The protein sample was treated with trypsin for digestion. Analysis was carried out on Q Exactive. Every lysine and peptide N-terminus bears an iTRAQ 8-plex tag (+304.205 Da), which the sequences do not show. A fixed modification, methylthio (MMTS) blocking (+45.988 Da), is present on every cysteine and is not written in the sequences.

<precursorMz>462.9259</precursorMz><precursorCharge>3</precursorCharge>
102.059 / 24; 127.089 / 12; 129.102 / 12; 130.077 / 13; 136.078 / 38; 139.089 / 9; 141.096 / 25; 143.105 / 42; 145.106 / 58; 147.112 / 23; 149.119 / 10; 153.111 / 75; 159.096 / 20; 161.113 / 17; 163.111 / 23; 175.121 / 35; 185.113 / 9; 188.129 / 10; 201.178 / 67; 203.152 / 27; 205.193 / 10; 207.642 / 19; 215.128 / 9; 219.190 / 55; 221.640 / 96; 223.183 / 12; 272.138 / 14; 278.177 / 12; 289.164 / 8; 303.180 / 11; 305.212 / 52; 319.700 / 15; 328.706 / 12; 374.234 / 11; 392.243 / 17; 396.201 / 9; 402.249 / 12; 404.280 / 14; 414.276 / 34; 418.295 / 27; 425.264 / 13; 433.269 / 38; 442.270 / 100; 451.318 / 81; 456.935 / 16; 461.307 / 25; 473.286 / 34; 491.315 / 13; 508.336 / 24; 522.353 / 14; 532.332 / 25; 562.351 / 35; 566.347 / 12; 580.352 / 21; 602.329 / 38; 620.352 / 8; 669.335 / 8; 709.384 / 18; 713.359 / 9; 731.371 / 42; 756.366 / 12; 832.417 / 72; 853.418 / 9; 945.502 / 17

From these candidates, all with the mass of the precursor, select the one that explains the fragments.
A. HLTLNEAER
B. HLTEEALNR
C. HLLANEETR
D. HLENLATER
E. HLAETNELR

B, HLTEEALNR. Compare the matched b and y ions: 8 for A, 12 for B, 6 for C, 6 for D and 6 for E.

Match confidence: almost certain
Annotation:
175.121	y1
221.640	b1²⁺
272.138	y2-NH3
278.177	b2²⁺
289.164	y2
305.212	tag ion
319.700	b3-H2O²⁺
328.706	b3²⁺
402.249	y3
414.276	a1
442.270	b1
473.286	y4
602.329	y5
713.359	y6-H2O
731.371	y6
832.417	y7
945.502	y8